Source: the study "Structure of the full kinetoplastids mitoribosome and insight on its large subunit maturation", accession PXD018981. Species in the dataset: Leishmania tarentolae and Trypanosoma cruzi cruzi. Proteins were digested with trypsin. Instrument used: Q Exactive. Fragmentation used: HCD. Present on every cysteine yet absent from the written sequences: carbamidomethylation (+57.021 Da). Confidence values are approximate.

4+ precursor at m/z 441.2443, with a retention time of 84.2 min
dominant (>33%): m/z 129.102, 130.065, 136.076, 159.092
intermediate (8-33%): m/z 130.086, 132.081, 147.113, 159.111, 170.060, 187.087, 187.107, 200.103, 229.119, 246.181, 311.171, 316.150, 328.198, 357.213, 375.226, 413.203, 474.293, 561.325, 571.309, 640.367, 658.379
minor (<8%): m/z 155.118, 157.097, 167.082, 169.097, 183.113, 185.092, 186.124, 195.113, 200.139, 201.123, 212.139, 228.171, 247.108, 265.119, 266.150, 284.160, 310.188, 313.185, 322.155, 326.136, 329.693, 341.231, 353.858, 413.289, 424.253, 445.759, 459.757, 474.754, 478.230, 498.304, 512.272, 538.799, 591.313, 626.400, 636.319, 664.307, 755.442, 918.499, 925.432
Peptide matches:
* KAQLGKEYWPSVEVK | 99%
Mass error: +1.1 ppm; Explained intensity: 77%; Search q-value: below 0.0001; Organism: Leishmania tarentolae; Residues the ladder does not order: K1-A2, L4-G5
Assignments:
* 147.11 = y1+
* 246.18 = y2+
* 375.23 = y3+
* 474.29 = y4+
* 561.33 = y5+
* 658.38 = y6+
* 329.69 = y6++
* 200.14 = b2+
* 328.20 = b3+
* 498.30 = b5+
* 626.40 = b6+
* 755.44 = b7+
* 918.50 = b8+
* 459.76 = b8++
* 129.10 = y1-H2O+
* 130.09 = y1-NH3+
* 228.17 = y2-H2O+
* 357.21 = y3-H2O+
* 640.37 = y6-H2O+
* 183.11 = b2-NH3+
* 310.19 = b3-H2O+
* 311.17 = b3-NH3+
* 424.25 = b4-NH3+
* 212.14 = b4-H2O++
* 636.32 = b11-NH3++
* 157.10 = int. PS-CO
* 159.11 = int. SV-CO
* 167.08 = int. PS-H2O
* 169.10 = int. SV-H2O
* 185.09 = int. PS
* 186.12 = int. GK
* 187.11 = int. SV
* 200.10 = int. AQ
* 201.12 = int. VE-CO
* 229.12 = int. VE
* 266.15 = int. PSV-H2O
* 284.16 = int. PSV
* 313.19 = int. AQL
* 316.15 = int. SVE
* 413.20 = int. PSVE
* 478.23 = int. GKEY
* 512.27 = int. PSVEV
* 136.08 = imm. Y
* 159.09 = imm. W